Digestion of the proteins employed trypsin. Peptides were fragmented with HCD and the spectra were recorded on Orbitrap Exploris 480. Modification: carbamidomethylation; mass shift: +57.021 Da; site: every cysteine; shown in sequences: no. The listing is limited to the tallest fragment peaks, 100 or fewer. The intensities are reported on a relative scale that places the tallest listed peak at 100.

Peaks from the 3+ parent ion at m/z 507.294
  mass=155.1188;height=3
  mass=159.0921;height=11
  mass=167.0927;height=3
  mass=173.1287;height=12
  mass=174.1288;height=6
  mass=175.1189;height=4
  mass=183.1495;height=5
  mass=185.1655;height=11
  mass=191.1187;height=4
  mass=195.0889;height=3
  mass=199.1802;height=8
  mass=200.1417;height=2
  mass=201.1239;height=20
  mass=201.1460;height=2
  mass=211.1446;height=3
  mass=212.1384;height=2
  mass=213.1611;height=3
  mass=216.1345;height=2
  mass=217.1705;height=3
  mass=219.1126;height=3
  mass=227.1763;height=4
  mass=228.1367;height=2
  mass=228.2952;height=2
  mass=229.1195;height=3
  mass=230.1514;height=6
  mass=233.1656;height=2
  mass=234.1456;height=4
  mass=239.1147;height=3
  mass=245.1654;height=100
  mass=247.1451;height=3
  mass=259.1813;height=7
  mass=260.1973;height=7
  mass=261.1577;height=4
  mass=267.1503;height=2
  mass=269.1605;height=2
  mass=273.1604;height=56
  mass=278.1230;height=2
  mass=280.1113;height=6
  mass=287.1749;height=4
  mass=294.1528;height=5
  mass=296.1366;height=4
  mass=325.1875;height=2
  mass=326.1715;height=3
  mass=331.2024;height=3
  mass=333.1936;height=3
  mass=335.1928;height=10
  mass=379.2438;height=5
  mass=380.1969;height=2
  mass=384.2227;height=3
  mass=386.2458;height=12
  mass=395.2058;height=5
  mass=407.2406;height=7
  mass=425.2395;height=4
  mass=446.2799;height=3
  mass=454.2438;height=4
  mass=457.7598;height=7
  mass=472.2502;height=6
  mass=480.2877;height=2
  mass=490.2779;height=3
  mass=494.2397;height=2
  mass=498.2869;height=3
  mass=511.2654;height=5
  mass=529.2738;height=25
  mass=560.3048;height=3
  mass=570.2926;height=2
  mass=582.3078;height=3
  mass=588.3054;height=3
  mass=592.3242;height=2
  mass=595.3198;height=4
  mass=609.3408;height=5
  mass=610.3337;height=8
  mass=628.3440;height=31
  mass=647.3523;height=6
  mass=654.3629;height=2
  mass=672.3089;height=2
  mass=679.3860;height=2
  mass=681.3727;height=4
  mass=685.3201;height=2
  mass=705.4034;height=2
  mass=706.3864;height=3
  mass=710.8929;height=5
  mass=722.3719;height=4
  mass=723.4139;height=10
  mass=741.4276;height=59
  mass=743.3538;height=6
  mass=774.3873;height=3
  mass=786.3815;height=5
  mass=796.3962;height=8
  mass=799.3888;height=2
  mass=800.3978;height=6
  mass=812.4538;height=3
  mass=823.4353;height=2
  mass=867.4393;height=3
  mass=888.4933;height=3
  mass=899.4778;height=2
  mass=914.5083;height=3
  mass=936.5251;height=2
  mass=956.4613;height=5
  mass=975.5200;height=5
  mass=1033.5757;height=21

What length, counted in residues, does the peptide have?
13 amino acid residues.

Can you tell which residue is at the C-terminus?
It is lysine (K).

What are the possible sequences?
VTGTKPIDVYWLK
Estimated confidence: very likely, 90%

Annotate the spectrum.
mz,ion
260.20,y2
446.28,y3
609.34,y4
823.44,y6
936.53,y7
1033.58,y8
710.89,y12²⁺
201.12,b2
812.45,b8
173.13,a2
230.15,a3
159.09,Imm-W

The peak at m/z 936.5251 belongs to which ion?
Peak at m/z 936.5251, assigned y7: the last 7 residues (IDVYWLK), charge 1+.

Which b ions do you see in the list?
b2 and b8.

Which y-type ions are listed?
y2, y3, y4, y6, y7, y8 and y12.